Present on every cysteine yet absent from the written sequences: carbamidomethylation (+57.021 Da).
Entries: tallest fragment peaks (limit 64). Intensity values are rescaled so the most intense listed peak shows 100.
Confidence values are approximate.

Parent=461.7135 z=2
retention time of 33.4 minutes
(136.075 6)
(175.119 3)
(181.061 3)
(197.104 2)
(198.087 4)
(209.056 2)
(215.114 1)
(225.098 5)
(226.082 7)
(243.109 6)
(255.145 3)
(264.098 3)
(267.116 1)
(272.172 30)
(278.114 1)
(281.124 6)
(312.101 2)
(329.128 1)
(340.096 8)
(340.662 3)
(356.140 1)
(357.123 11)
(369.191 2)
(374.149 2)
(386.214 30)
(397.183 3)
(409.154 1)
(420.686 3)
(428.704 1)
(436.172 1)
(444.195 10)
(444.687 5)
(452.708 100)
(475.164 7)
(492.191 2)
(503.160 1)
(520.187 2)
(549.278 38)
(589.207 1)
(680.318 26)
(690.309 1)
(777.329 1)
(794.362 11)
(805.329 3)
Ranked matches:
- QNMYNPR (confidence 99%)
PTMs: none
Chemical formula: C38H59N13O12S
Calculated monoisotopic mass: 921.4127 Da
Error: -0.3 ppm
Backbone bonds with an ion: 6 of 6
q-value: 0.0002
From protein: Pre-mRNA-splicing factor ATP-dependent RNA helicase-like protein cdc28 (cdc28, Q10752)
Protein's organism: Schizosaccharomyces pombe
Peak assignments: 175.12: y1 | 272.17: y2 | 386.21: y3 | 549.28: y4 | 680.32: y5 | 340.66: y5^2 | 794.36: y6 | 243.11: b2 | 374.15: b3 | 255.15: y2-17 | 369.19: y3-17 | 777.33: y6-17 | 225.10: b2-18 | 226.08: b2-17 | 356.14: b3-18 | 357.12: b3-17 | 520.19: b4-17 | 215.11: a2 | 452.71: precursor-18^2 | 278.11: YN internal | 409.15: NMY internal | 136.08: Y immonium

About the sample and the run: The sample is from Schizosaccharomyces pombe. Tandem affinity purification of Cwf28-TAP complexes; DTT reduction, iodoacetamide alkylation, overnight trypsin digestion, C18 microtip cleanup; nanoLC C18 60-min gradient on Orbitrap Elite, DDA Top15 HCD; technical duplicates; MaxQuant iBAQ. Recorded for this sample: strain: h- cwf28-TAP::KanMX4; genotype: Cwf28 C-terminally TAP-tagged; material: tandem affinity purification eluate from cells; treatment: bait: Cwf28-TAP; medium: YE + 5S, 32 °C; extract: tandem affinity purification, tryptic digest. Proteolysis: trypsin. Acquisition details: instrument LTQ Orbitrap Elite, fragmentation HCD.